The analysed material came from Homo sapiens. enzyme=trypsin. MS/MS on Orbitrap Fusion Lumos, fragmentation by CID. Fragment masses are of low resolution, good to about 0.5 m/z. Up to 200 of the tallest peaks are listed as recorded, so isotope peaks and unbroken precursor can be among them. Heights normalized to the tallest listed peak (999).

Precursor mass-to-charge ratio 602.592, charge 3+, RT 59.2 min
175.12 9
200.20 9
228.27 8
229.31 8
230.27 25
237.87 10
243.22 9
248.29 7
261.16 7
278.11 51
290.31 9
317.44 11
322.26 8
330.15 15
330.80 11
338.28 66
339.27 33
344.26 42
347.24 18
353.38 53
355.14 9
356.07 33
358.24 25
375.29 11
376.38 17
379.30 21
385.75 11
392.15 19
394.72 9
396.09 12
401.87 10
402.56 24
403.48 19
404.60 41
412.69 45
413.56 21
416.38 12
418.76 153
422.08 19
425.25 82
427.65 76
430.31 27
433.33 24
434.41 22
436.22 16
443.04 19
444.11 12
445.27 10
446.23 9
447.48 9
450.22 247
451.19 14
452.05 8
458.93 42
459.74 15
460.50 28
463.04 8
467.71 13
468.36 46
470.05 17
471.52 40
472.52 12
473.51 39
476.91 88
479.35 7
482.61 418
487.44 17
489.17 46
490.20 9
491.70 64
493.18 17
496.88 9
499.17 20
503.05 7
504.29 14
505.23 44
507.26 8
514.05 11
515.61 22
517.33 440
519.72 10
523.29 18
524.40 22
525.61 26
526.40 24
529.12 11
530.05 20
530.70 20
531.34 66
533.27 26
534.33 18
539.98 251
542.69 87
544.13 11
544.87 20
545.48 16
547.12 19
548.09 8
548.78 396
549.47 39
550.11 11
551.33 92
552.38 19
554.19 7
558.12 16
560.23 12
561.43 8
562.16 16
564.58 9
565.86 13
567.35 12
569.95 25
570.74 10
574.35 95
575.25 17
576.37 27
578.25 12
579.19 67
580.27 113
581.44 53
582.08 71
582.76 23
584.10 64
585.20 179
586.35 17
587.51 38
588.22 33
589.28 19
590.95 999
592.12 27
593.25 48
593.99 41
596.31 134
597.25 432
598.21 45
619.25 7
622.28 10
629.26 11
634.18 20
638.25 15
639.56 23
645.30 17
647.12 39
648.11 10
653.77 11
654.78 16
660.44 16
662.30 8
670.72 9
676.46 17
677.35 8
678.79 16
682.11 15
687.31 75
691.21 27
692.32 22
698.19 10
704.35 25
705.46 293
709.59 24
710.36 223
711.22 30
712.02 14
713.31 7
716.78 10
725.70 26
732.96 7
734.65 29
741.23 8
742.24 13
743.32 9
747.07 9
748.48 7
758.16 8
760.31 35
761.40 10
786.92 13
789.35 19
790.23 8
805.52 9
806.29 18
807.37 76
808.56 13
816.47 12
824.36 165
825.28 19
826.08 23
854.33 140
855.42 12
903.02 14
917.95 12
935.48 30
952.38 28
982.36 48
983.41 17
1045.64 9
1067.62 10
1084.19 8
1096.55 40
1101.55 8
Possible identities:
1. (+229.16)-C(+45.99)APGTC(+45.99)QNLDGSYR (prob. 99%)
Matched intensity: 42% | Bond coverage: 9 of 13 | Protein: Fibrillin-1 (FBN1, P35555) | Protein positions: 1984-1997 | Precursor neutral mass: 1804.754 Da | Residues whose order the peaks leave open: P3-T5, D10-G11, Y13-R14
Fragment annotation: 338.28: y(2), 379.30: b(1), 412.69: y(7)^2+, 425.25: y(3), 450.22: b(2), 451.19: b(2) M+1, 476.91: y(8)^2+, 482.61: b(7)-18^2+, 491.70: b(7)^2+, 539.98: b(8)-18^2+, 542.69: y(9)-17^2+ or y(9)-18^2+, 548.78: b(8)^2+, 551.33: y(9)^2+, 580.27: y(5)-17, 581.44: y(5)-17 M+1, 596.31: b(9)-18^2+, 597.25: y(5), 598.21: y(5) M+1, 687.31: b(5)-18, 705.46: b(5) or y(13)-18^2+, 710.36: y(6), 711.22: y(6) M+1, 824.36: y(7), 825.28: y(7) M+1, 854.33: b(6), 855.42: b(6) M+1, 952.38: y(8), 982.36: b(7), 983.41: b(7) M+1, 1096.55: b(8)